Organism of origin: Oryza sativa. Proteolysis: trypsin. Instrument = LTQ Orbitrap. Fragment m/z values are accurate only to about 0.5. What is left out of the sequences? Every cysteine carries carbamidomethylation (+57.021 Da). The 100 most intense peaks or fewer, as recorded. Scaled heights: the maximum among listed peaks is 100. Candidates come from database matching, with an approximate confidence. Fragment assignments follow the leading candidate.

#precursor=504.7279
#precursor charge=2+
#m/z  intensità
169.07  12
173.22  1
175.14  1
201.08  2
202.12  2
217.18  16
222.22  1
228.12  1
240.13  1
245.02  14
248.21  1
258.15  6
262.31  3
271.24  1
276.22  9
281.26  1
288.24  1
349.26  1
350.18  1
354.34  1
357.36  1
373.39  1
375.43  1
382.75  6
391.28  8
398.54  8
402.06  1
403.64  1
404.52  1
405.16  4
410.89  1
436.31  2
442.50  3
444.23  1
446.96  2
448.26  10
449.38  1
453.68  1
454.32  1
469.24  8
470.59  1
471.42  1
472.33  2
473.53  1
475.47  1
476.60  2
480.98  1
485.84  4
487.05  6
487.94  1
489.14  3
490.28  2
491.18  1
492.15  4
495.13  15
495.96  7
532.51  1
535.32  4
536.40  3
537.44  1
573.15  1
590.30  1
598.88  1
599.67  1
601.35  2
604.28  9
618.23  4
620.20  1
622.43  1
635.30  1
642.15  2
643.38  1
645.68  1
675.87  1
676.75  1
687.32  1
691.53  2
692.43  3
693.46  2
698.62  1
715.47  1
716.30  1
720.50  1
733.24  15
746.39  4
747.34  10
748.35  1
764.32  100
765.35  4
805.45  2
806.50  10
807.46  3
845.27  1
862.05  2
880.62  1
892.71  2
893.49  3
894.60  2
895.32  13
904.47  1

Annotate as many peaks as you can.
- 276.22: y2+ +EK
- 391.28: y3+ +D
- 604.28: y5+ +NV
- 764.32: y6+ +C
- 382.75: y6++
- 895.32: y7+ +M
- 448.26: y7++
- 245.02: b2+ +IM
- 405.16: b3+ +C
- 618.23: b5+ +NV
- 733.24: b6+ +D
- 258.15: y2-H2O+
- 472.33: y4-H2O+
- 746.39: y6-H2O+
- 747.34: y6-NH3+
- 217.18: a2+
- 748.35: y6-NH3+ iso1
- 765.35: y6+ iso1

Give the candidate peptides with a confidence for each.
IMCNVDEK (prob. 0.99)

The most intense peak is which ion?
The peak at m/z 764.32 comes from y6+, that is, the last 6 residues (CNVDEK), charge 1+.

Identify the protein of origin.
ubiquitinyl hydrolase 1 (LOC_Os11g36470, Q2R2A3), residues 508 to 515; number of other genes with the same peptide: 4.

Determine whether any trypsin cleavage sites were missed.
No missed sites.

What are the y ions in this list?
y2, y3, y5, y6 and y7.